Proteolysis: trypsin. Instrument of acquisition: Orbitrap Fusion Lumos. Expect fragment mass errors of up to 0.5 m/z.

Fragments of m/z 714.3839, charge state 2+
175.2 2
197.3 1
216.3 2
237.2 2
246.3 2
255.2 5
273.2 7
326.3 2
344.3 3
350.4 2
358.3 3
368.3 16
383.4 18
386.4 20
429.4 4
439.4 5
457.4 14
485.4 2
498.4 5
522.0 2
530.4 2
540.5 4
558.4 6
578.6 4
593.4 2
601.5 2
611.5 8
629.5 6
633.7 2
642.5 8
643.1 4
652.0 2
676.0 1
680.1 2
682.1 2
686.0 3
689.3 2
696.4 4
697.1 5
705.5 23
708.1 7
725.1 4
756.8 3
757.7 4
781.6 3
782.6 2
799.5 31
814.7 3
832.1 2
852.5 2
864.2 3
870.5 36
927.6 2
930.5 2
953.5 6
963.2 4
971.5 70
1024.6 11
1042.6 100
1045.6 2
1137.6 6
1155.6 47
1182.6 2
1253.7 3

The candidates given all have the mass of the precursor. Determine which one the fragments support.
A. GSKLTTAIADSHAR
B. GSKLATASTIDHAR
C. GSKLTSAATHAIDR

B = GSKLATASTIDHAR. The b and y ion matches total 14 for A, 24 for B and 12 for C.

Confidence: 99%
Fragment annotation: 175.2 is y1 | 246.3 is y2 | 383.4 is y3 | 498.4 is y4 | 611.5 is y5 | 799.5 is y7 | 870.5 is y8 | 971.5 is y9 | 1042.6 is y10 | 522.0 is y10++ | 1155.6 is y11 | 578.6 is y11++ | 642.5 is y12++ | 686.0 is y13++ | 273.2 is b3 | 386.4 is b4 | 457.4 is b5 | 558.4 is b6 | 629.5 is b7 | 930.5 is b10 | 1253.7 is b13 | 781.6 is y7-H2O | 852.5 is y8-H2O | 953.5 is y9-H2O | 1024.6 is y10-H2O | 1137.6 is y11-H2O | 255.2 is b3-H2O | 368.3 is b4-H2O | 439.4 is b5-H2O | 540.5 is b6-H2O | 358.3 is a4 | 429.4 is a5 | 705.5 is prec-H2O++ | 782.6 is y7-H2O 13C